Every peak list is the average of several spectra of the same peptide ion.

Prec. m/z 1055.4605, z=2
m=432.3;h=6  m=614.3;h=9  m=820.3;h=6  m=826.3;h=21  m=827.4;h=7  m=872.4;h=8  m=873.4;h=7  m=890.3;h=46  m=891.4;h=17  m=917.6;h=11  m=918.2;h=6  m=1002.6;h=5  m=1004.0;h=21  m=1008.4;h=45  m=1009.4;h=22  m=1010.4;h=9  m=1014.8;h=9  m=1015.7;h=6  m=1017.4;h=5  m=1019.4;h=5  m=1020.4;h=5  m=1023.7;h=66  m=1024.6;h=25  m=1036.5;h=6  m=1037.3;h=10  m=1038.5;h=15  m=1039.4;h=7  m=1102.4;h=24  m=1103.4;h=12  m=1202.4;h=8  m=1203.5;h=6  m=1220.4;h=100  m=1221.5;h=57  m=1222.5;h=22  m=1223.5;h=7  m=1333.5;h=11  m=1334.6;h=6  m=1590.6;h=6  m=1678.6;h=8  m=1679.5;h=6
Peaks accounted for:
y4	432.3
y7 +C(cam)ID	820.3
y9 +GM	1008.4
y11 +PD	1220.4
y12 +I	1333.5
y14 +EQ	1590.6
y16^2 +KD	917.6
b7	890.3
b9 +PD	1102.4
b14	1678.6
y11-H2O	1202.4
b7-H2O	872.4
b7+i	891.4
y9+i	1009.4
b9+i	1103.4
y11+i	1221.5
y12+i	1334.6
b14+i	1679.5
Candidate: M(ox)EKDEQIPDGMC(cam)IDVEGK
Match probability: 0.90
Theoretical neutral mass: 2108.9064 Da; Matched intensity: 59%; Cleavages seen: 7 of 17; From protein: Regucalcin (Rgn, Q03336); Organism: Rattus norvegicus

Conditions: Sample origin: Rattus norvegicus. Fragmentation was done with CID. The fragment scans are low resolution (about ±0.5 m/z).